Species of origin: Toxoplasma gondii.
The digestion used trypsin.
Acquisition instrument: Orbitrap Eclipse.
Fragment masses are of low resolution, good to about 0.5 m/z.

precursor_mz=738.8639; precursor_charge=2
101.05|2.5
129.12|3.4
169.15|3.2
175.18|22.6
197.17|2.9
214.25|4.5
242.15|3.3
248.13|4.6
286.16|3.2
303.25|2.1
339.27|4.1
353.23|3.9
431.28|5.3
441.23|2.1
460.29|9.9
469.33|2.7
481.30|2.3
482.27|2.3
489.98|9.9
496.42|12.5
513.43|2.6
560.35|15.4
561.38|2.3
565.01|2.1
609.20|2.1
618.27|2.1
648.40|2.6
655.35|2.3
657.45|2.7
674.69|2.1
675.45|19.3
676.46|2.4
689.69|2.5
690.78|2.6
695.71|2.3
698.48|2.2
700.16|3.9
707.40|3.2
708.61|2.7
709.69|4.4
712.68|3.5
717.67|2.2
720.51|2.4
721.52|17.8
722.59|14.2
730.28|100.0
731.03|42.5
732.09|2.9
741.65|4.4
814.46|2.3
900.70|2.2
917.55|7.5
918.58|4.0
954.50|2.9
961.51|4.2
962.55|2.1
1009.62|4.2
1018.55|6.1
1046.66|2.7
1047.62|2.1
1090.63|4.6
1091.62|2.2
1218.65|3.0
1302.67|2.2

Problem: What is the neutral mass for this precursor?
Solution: Applying (m/z − 1.00728) × 2 yields 1475.713 Da.

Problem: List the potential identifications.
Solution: QLQEFRDEQQR
Confidence: 99%

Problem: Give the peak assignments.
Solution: 175.18: y1 | 303.25: y2 | 431.28: y3 | 560.35: y4 | 675.45: y5 | 489.98: y7++ | 242.15: b2 | 917.55: b7 | 1046.66: b8 | 1302.67: b10 | 286.16: y2-NH3 | 657.45: y5-H2O | 814.46: y6-NH3 | 961.51: y7-NH3 | 1090.63: y8-NH3 | 1218.65: y9-NH3 | 353.23: b3-NH3 | 481.30: b4-H2O | 101.05: a1 | 214.25: a2 | 1018.55: a8 | 730.28: precursor-H2O++ | 561.38: y4 iso1 | 676.46: y5 iso1 | 918.58: b7 iso1 | 962.55: y7-NH3 iso1 | 1047.62: b8 iso1 | 1091.62: y8-NH3 iso1

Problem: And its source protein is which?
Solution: Transmembrane protein (TGRH88_041050, A0A7J6K096), residues 194 to 204.

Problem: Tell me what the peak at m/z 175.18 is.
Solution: The identity of the m/z 175.18 peak is y1: the last residue (R), charge 1+.